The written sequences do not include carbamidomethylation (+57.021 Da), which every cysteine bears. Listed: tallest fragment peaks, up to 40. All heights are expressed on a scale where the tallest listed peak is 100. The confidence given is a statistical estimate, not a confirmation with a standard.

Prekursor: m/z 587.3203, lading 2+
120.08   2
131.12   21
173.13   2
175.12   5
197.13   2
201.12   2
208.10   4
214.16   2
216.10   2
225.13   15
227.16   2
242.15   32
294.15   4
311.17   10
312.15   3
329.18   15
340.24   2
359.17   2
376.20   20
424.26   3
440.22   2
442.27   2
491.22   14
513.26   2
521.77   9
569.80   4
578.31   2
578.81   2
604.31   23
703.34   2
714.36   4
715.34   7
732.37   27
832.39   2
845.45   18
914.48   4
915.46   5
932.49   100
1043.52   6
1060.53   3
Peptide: LQSLQLDSNR - 99%
PTMs: none
Theoretical neutral mass: 1172.6149 Da
Precursor mass error: +9.4 ppm
Cleavages seen: 7 of 9
Organism: Homo sapiens
Observed mass: 1172.626 Da
Stretches of unproven order: L1-Q2, S8-N9
Ion assignments:
y8 932.49
b2 242.15
y6 732.37
y5 604.31
y3 376.20
y7 845.45
b3 329.18
b2-17 225.13
y4 491.22
b3-18 311.17
y9-18^2 521.77
y6-17 715.34
y9-17 1043.52
y8-17 915.46
y1 175.12
y6-18 714.36
y8-18 914.48
y5-17^2 294.15
b4-18 424.26
int. SL-28 173.13
a2 214.16
int. QS 216.10
int. SL 201.12
precursor-17^2 578.81
precursor-18^2 578.31
y3-17 359.17
b4 442.27

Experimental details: The sample material stems from Homo sapiens. MS2 fragmentation method: HCD.